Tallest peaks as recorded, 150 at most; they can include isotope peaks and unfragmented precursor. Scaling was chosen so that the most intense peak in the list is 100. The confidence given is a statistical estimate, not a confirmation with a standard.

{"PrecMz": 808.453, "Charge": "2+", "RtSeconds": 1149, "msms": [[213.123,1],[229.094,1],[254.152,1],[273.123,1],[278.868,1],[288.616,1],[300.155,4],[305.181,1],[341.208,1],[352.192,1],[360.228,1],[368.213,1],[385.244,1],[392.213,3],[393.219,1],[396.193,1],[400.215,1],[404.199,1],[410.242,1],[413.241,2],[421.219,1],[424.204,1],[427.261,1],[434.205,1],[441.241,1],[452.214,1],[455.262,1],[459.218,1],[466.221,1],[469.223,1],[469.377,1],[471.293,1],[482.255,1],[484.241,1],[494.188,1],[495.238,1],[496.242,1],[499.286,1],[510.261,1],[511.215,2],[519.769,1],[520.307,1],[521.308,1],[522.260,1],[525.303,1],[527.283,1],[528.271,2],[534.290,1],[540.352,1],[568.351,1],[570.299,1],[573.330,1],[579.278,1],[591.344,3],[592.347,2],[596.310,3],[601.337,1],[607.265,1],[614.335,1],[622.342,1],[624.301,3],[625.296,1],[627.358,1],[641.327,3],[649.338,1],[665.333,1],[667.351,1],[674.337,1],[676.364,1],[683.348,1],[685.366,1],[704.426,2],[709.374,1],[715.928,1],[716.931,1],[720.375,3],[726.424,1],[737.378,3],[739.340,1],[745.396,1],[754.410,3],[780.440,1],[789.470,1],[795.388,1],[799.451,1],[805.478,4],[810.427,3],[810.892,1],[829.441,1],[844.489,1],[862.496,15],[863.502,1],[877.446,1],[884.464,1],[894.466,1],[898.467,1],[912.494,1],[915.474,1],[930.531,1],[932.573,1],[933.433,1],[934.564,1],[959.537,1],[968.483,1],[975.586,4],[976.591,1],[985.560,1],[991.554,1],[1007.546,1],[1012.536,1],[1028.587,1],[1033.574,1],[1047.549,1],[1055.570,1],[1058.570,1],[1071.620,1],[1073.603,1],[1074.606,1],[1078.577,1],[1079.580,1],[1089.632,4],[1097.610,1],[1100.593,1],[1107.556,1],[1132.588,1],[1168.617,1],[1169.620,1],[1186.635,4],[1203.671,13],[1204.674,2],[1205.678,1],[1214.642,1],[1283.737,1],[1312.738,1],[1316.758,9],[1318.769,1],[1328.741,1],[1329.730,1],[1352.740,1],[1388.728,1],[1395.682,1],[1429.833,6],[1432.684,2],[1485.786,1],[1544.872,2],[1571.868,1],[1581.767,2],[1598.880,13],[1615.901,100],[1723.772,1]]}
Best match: ADLINNLGTIAKSGTK - 99%
Elemental formula: C69H122N20O24
Theoretical neutral mass: 1614.8941 Da
Backbone bonds with an ion: 13 of 15
Neutral mass: 1614.891 Da
What each peak is:
m/z 1615.901: parent
m/z 862.496: y9
m/z 1203.671: y12
m/z 1316.758: y13
m/z 1429.833: y14
m/z 1089.632: y11
m/z 300.155: b3
m/z 1186.635: y12-NH3
m/z 975.586: y10
m/z 805.478: y8
m/z 754.410: b7
m/z 591.344: y6
m/z 392.213: y4
m/z 624.301: b6-NH3
m/z 737.378: b7-NH3
m/z 641.327: b6
m/z 592.347: y6+i
m/z 1204.674: y12+i
m/z 704.426: y7
m/z 1544.872: y15
m/z 413.241: b4
m/z 844.489: y9-H2O
m/z 520.307: y5
m/z 799.451: parent-H2O^2
m/z 385.244: a4
m/z 455.262: internal-LINN
m/z 894.466: b9-H2O
m/z 573.330: y6-H2O
m/z 527.283: b5
m/z 1205.678: y12+2i
m/z 305.181: y3
m/z 1007.546: b10-H2O
m/z 499.286: a5
m/z 1078.577: b11-H2O
m/z 1071.620: y11-H2O
m/z 863.502: y9+i
m/z 521.308: y5+i
m/z 912.494: b9
m/z 676.364: b14-NH3^2
m/z 976.591: y10+i
m/z 393.219: y4+i
m/z 510.261: b5-NH3
m/z 1079.580: b11-H2O+i

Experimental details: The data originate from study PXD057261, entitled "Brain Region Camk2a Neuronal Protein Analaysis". The sample material stems from Mus musculus. Conditions of this sample: extract: BONCAT-labelled protein enrichment (DBCO beads). Digestion enzyme: trypsin. The instrument was timsTOF Pro.